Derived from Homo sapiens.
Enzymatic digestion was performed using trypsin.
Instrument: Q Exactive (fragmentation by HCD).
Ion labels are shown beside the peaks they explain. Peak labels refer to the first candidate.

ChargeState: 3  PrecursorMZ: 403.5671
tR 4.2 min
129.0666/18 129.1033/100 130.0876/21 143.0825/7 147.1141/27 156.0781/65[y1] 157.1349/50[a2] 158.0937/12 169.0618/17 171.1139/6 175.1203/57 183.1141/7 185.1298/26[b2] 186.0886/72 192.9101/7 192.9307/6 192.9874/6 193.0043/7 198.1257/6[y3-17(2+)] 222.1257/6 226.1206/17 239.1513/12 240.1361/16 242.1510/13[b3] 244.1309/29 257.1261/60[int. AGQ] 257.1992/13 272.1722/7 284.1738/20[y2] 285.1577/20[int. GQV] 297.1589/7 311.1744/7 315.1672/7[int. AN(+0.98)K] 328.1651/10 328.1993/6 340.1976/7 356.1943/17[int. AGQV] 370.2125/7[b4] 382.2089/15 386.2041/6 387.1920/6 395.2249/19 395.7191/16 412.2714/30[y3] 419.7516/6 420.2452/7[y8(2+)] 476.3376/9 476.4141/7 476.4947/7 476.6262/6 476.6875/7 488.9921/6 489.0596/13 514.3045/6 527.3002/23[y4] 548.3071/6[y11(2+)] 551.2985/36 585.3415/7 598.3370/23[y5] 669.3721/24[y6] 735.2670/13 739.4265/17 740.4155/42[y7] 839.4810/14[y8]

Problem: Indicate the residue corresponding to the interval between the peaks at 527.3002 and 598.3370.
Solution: It works out to 71.0368, which fits alanine (A) (residue mass 71.0371).

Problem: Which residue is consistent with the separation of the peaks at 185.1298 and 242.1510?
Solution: The residue mass of glycine (G) is 57.0215, which matches the gap of 57.0212.

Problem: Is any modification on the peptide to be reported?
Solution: Yes, deamidation on N9.

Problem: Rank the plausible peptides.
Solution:
  IAGQVAAAN(+0.98)KKH [confident]

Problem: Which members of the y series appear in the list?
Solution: y1, y2, y3, y4, y5, y6, y7, y8 and y11.

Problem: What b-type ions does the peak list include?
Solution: b2, b3 and b4.

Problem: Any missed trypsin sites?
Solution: It contains 2, located after K10 and K11.